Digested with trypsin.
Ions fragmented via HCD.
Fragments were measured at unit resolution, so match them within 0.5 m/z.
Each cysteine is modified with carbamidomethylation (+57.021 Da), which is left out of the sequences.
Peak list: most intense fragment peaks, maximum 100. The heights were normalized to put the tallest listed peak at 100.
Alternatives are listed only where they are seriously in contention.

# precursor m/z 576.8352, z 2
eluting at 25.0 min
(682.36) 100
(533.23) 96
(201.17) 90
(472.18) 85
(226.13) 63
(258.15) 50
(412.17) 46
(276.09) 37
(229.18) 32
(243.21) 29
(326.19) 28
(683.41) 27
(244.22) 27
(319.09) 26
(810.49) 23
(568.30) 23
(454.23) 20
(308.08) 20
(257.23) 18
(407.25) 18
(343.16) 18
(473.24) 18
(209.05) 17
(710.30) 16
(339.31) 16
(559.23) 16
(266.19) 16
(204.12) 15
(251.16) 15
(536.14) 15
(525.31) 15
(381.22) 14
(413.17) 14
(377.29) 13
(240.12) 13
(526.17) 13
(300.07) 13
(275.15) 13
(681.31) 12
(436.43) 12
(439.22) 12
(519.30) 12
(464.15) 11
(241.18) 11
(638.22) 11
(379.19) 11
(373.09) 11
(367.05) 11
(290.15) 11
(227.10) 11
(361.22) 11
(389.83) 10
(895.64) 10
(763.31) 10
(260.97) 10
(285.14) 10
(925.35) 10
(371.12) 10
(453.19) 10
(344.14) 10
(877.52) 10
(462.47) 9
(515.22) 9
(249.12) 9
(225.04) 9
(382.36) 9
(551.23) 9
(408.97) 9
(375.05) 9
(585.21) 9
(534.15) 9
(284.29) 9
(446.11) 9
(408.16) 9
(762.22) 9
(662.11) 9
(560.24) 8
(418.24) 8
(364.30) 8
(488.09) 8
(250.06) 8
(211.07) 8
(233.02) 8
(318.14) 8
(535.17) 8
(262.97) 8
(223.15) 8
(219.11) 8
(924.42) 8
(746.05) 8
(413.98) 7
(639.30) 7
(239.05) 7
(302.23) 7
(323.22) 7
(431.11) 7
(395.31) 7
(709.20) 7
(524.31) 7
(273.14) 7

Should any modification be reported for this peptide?
Nope.

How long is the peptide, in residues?
Peptide length = 10 residues.

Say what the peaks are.
a2 = 201.17; b2-18 = 211.07; b2 = 229.18; y2-18 = 258.15; y2 = 276.09; b3-17 = 326.19; b3 = 343.16; b4-18 = 453.19; b4-17 or y4-18 = 454.23; y4 = 472.18; y4 iso1 = 473.24; b5-17 = 551.23; b6 = 681.31; y6 = 682.36; y6 iso1 = 683.41; y7 = 810.49; b8 = 877.52; y8 = 924.42

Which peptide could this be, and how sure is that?
1. DLNKPLPVEK - 0.99

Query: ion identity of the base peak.
m/z 682.36 represents y6, namely the last 6 residues (PLPVEK), charge 1+.